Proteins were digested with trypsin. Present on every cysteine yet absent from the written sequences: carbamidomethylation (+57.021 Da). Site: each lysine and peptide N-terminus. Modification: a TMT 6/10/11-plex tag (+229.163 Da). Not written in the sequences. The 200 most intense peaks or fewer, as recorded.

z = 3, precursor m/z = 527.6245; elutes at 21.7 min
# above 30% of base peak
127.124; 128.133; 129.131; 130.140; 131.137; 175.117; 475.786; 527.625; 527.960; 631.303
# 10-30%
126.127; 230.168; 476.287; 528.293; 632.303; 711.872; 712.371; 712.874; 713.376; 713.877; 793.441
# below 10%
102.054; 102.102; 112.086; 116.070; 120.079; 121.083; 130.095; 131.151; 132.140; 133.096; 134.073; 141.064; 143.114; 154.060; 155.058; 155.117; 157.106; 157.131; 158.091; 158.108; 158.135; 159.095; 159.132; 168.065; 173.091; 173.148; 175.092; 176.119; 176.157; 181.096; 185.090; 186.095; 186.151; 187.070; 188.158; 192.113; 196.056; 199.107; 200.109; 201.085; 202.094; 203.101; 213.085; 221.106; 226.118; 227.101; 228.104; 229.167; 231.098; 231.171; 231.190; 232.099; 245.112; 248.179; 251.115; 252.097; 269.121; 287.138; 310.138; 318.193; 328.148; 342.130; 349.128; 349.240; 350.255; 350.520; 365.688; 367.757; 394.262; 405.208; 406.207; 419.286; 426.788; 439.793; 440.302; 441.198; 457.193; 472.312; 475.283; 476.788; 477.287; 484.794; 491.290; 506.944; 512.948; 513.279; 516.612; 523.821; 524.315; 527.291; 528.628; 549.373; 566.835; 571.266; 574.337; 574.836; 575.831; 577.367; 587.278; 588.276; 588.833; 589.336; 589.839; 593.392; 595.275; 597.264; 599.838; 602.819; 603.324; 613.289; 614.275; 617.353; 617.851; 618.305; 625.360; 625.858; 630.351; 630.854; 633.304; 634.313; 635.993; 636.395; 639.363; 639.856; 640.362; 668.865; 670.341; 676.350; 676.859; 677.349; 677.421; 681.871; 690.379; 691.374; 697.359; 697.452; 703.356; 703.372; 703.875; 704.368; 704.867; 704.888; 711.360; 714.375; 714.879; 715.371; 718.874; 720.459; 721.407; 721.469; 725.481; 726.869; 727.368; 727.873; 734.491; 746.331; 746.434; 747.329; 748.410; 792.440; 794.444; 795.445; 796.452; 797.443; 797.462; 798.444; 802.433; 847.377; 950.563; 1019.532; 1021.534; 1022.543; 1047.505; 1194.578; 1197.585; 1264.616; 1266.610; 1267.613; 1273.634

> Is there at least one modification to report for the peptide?
No modification to report.

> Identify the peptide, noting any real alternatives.
FKTDPETER (confidence 0.99)

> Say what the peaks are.
102.054: E immonium, 112.086: R-NH3 immonium, 120.079: F immonium, 126.127: reporter ion, 127.124: reporter ion, 128.133: reporter ion, 129.131: reporter ion, 130.140: reporter ion, 131.137: reporter ion, 131.151: reporter ion, 132.140: reporter ion 13C, 157.106: y1-H2O, 158.091: y1-NH3, 159.095: y1-NH3 13C, 175.117: y1, 176.119: y1 13C, 185.090: DP-CO internal, 199.107: PE-CO internal, 200.109: PE-CO internal 13C, 203.101: ET-CO internal, 213.085: DP internal, 227.101: PE internal, 228.104: PE internal 13C, 230.168: tag ion, 231.098: ET internal, 231.171: tag ion 13C, 232.099: ET internal 13C, 287.138: y2-NH3, 310.138: PET-H2O internal, 328.148: PET internal, 342.130: DPE internal, 349.240: a1, 367.757: b2^2+, 405.208: y3, 406.207: y3 13C, 457.193: PETE internal, 475.786: b4^2+, 476.287: b4^2+ 13C, 476.788: b4^2+ 13C2, 477.287: b4^2+ 13C3, 524.315: b5^2+, 527.625: precursor^3+, 527.960: precursor^3+ 13C, 528.293: precursor^3+ 13C2, 528.628: precursor^3+ 13C3, 574.337: KTD internal, 588.833: b6^2+, 589.336: b6^2+ 13C, 589.839: b6^2+ 13C2, 602.819: y8^2+, 603.324: y8^2+ 13C, 613.289: y5-H2O, 614.275: y5-NH3, 630.351: b7-H2O^2+, 630.854: b7-NH3^2+, 631.303: y5, 632.303: y5 13C, 633.304: y5 13C2, 634.313: y5 13C3, 639.363: b7^2+, 703.875: b8^2+, 734.491: b2, 746.331: y6, 747.329: y6 13C, 847.377: y7, 950.563: b4

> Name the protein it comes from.
TIP120 domain-containing protein (HaLaN_01427, A0A699YIQ0, Haematococcus lacustris), residues 36 to 44; it is shared, with other genes numbering 1.

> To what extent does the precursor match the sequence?
The theoretical m/z is 527.6277, which gives an error of -6.0 ppm.

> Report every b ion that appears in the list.
b2, b4, b5, b6, b7 and b8.